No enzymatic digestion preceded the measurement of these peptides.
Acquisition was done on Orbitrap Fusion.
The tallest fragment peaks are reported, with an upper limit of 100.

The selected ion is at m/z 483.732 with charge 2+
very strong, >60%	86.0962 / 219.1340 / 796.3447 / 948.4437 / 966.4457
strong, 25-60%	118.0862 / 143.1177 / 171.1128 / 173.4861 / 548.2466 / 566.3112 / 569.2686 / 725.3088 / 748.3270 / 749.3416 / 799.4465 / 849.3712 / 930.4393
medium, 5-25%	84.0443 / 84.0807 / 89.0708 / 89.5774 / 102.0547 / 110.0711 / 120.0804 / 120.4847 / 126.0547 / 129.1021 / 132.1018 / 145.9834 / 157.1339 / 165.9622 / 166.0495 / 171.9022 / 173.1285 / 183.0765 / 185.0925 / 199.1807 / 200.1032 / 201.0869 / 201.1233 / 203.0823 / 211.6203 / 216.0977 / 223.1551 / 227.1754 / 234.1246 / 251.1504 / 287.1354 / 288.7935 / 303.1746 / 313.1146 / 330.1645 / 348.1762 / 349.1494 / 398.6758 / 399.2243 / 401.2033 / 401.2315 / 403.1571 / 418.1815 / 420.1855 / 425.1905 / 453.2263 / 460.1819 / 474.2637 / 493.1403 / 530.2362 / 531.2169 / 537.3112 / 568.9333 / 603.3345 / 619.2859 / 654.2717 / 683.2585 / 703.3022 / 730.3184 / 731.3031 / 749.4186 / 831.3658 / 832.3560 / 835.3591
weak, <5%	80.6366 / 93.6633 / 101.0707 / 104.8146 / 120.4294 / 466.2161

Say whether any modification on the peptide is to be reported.
No, none to report.

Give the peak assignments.
y2 (219.1340), y1 (118.0862), b7 (748.3270), b8 (849.3712), b5 (548.2466), y7-H2O (749.3416), b2 (200.1032), imm F (120.0804), b7-NH3 (731.3031), b8-H2O (831.3658), imm E-H2O (84.0443), y4-H2O (401.2033), b5-H2O (530.2362), b2-NH3 (183.0765), b7-H2O (730.3184), y2-H2O (201.1233), imm E (102.0547), b5-NH3 (531.2169), y3-H2O (330.1645), b6 (619.2859), int(SNF) (349.1494), int(SNFA) (420.1855), y3 (348.1762), b3 (287.1354), imm Q (101.0707)

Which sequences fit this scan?
AQSNFAETV
ID confidence: very strong, 99%

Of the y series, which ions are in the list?
y1, y2 and y3.

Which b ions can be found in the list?
b2, b3, b5, b6, b7 and b8.

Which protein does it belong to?
Inversin (INVS, Q9Y283), residues 297 to 305.

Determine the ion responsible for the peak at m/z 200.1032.
The signal at m/z 200.1032 is annotated b2: the first 2 residues (AQ), charge 1+.